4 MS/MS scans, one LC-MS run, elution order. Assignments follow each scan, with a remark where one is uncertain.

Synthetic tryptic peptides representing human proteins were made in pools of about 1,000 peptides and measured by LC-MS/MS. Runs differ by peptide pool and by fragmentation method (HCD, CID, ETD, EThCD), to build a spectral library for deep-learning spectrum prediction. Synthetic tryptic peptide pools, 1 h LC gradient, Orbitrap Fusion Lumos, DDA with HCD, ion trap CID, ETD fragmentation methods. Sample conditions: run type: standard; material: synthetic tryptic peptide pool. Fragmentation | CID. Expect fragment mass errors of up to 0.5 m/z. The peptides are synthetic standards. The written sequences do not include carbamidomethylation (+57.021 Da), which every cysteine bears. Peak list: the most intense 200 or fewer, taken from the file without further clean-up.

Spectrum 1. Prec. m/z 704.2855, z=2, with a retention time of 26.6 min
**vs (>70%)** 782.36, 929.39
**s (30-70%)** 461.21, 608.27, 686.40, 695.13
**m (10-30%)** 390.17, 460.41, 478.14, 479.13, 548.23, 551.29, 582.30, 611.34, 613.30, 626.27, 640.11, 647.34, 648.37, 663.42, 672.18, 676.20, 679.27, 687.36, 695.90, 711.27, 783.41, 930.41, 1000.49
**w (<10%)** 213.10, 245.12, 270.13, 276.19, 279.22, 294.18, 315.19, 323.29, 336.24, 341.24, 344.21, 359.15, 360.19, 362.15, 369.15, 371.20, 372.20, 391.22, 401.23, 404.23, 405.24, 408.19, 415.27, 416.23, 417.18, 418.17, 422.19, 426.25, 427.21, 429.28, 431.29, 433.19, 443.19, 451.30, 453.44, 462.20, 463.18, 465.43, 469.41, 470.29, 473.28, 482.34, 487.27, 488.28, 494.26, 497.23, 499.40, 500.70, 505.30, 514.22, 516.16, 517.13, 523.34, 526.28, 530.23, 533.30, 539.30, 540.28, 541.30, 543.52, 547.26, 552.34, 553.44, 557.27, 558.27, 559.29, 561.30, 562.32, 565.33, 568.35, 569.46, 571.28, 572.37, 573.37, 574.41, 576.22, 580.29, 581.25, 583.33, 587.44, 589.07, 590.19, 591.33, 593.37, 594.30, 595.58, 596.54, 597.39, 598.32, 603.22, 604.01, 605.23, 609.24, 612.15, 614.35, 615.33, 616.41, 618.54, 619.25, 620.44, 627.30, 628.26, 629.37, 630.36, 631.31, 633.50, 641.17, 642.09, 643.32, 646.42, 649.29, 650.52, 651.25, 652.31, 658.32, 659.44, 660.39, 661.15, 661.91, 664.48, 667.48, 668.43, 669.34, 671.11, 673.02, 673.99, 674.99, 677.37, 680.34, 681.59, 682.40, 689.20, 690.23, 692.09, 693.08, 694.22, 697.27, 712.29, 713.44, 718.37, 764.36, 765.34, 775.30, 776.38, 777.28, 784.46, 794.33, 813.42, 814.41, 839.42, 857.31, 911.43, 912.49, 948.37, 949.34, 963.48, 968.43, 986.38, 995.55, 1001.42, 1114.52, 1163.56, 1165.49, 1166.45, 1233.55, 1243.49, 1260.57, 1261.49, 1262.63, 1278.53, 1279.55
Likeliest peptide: Q(+0.98)DYAFACEQM(+15.99)K
Estimated probability: 0.99
Molecular formula: C59H86N14O22S2
Assignments: 294.18 = y2, 422.19 = y3, 551.29 = y4, 711.27 = y5, 782.36 = y6, 929.39 = y7, 1000.49 = y8, 582.30 = y9 2+, 1278.53 = y10, 640.11 = y10 2+, 245.12 = b2, 408.19 = b3, 479.13 = b4, 626.27 = b5, 697.27 = b6, 857.31 = b7, 986.38 = b8, 1114.52 = b9, 764.36 = y6-H2O, 911.43 = y7-H2O, 573.37 = y9-H2O 2+, 390.17 = b3-H2O, 461.21 = b4-H2O, 608.27 = b5-H2O, 679.27 = b6-H2O, 1243.49 = b10-H2O, 695.13 = p-H2O 2+, 552.34 = y4 isotope, 627.30 = b5 isotope, 712.29 = y5 isotope, 783.41 = y6 isotope, 930.41 = y7 isotope, 1001.42 = y8 isotope, 1279.55 = y10 isotope

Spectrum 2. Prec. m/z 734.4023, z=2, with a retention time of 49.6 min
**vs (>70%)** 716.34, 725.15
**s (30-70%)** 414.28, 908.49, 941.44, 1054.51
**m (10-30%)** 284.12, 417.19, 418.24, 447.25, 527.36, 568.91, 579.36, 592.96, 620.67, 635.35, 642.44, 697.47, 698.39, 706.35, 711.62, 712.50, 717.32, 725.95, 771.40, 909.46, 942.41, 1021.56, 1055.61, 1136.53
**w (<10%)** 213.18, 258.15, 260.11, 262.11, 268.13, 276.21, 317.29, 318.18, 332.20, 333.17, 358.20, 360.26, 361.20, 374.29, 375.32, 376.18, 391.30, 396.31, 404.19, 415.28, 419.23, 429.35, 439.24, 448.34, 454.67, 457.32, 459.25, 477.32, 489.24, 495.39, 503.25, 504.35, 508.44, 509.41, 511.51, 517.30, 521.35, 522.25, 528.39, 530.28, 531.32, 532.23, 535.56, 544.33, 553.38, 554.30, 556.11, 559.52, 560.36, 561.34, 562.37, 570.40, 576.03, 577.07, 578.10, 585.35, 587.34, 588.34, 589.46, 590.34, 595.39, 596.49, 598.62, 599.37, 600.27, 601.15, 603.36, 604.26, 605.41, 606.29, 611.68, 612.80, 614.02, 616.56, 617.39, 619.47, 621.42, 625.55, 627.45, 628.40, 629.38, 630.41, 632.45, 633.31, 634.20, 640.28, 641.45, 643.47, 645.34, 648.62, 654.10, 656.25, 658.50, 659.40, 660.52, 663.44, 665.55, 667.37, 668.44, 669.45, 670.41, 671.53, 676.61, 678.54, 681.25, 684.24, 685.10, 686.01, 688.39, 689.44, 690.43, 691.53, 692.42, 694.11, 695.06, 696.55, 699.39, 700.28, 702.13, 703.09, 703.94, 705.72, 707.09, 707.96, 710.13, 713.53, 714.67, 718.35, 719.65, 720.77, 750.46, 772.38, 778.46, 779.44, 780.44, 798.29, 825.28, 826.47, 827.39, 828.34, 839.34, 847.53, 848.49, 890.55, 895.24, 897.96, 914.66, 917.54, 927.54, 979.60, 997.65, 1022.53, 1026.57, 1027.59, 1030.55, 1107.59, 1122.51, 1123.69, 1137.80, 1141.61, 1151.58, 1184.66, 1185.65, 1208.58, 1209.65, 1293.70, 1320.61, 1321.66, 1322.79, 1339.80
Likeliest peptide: (+42.01)-GLAYLHEDIPGLK
Estimated probability: 0.75
Assignments: 260.11 = y2, 317.29 = y3, 414.28 = y4, 527.36 = y5, 642.44 = y6, 771.40 = y7, 908.49 = y8, 1021.56 = y9, 1184.66 = y10, 592.96 = y10 2+, 628.40 = y11 2+, 213.18 = b2, 284.12 = b3, 447.25 = b4, 560.36 = b5, 697.47 = b6, 826.47 = b7, 941.44 = b8, 1054.51 = b9, 1151.58 = b10, 1208.58 = b11, 1321.66 = b12, 725.15 = p-H2O 2+, 415.28 = y4 isotope, 448.34 = b4 isotope, 528.39 = y5 isotope, 561.34 = b5 isotope, 643.47 = y6 isotope, 772.38 = y7 isotope, 827.39 = b7 isotope, 909.46 = y8 isotope, 942.41 = b8 isotope, 1022.53 = y9 isotope, 1055.61 = b9 isotope, 1185.65 = y10 isotope, 1209.65 = b11 isotope, 1322.79 = b12 isotope

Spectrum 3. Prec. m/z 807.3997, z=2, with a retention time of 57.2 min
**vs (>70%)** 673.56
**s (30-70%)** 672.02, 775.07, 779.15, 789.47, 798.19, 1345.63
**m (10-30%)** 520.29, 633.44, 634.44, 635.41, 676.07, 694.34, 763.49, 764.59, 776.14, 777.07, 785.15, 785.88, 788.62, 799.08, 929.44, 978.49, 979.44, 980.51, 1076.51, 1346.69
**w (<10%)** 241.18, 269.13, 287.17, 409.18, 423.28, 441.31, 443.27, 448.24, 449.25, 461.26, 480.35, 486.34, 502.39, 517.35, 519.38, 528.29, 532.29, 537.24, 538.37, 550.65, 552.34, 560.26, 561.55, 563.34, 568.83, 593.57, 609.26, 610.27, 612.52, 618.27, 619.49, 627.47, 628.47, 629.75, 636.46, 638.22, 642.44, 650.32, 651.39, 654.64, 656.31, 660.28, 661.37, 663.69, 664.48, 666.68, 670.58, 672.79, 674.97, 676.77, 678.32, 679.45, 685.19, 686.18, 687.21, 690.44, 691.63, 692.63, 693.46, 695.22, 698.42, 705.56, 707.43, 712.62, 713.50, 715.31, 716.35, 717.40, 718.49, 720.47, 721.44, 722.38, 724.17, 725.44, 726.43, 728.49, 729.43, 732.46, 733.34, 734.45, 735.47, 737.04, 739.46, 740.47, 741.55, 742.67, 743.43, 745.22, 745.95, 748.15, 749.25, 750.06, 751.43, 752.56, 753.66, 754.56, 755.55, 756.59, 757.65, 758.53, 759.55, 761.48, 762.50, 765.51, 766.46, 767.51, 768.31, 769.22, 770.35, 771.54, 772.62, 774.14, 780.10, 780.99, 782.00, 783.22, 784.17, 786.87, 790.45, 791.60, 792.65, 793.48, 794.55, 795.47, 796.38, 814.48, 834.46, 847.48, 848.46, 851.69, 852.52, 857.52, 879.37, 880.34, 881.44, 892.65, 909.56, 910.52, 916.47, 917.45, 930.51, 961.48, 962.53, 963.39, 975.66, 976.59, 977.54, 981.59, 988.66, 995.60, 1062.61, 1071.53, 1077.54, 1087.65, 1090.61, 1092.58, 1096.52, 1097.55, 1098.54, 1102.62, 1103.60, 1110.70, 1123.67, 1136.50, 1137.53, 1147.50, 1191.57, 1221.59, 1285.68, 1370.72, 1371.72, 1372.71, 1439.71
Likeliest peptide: (+26.02)-ELPTAFDYVEFTR
Estimated probability: 0.75
Assignments: 423.28 = y3, 552.34 = y4, 651.39 = y5, 814.48 = y6, 929.44 = y7, 1076.51 = y8, 1147.50 = y9, 1345.63 = y11, 673.56 = y11 2+, 269.13 = b2, 538.37 = b5, 963.39 = b8, 1062.61 = b9, 1191.57 = b10, 1439.71 = b12, 633.44 = y5-H2O, 634.44 = y5-NH3, 449.25 = b4-H2O, 520.29 = b5-H2O, 241.18 = a2, 798.19 = p-H2O 2+, 930.51 = y7 isotope, 1077.54 = y8 isotope, 1346.69 = y11 isotope

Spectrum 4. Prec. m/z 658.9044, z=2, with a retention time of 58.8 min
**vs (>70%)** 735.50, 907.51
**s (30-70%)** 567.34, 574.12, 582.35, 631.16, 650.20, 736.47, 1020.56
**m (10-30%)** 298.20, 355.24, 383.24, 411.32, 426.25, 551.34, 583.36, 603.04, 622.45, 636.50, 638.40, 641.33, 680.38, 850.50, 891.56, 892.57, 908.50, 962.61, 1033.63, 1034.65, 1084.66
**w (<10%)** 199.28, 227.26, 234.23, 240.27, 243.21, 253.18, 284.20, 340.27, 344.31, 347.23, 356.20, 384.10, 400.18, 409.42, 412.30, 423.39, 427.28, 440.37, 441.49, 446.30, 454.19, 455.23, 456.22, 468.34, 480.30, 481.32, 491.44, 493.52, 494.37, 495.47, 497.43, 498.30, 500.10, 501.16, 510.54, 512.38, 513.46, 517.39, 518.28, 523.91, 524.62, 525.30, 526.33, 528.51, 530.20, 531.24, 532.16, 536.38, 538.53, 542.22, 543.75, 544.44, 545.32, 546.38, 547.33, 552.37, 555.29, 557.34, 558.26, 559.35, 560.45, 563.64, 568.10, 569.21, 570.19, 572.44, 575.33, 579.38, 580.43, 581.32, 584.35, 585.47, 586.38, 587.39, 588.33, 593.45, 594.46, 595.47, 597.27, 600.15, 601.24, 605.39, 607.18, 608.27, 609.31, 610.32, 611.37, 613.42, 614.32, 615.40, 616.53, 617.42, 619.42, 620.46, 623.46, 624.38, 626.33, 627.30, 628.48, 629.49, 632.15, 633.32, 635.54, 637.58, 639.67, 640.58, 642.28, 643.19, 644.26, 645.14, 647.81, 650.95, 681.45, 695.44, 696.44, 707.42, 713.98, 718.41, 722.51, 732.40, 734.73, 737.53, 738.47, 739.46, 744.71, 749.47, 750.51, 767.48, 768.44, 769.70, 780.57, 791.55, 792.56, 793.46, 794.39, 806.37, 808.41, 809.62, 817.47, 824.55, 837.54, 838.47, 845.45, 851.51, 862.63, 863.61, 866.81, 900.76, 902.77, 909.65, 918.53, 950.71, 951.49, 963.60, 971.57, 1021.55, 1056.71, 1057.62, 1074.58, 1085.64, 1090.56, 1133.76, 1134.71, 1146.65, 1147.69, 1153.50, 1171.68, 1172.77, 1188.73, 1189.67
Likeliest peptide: GLIPQLIGVAPE(-18.01)K
Estimated probability: 0.30
Competing matches: GLLPQLLGVAPE(-18.01)K (0.30)
Leucine and isoleucine cannot be told apart here.
Assignments (first sequence): 355.24 = y3, 426.25 = y4, 525.30 = y5, 582.35 = y6, 695.44 = y7, 1033.63 = y10, 574.12 = y11 2+, 284.20 = b3, 622.45 = b6, 735.50 = b7, 792.56 = b8, 891.56 = b9, 962.61 = b10, 918.53 = y9-H2O, 605.39 = b6-NH3, 650.20 = p-H2O 2+, 356.20 = y3 isotope, 427.28 = y4 isotope, 526.33 = y5 isotope, 583.36 = y6 isotope, 696.44 = y7 isotope, 736.47 = b7 isotope, 892.57 = b9 isotope, 963.60 = b10 isotope, 1034.65 = y10 isotope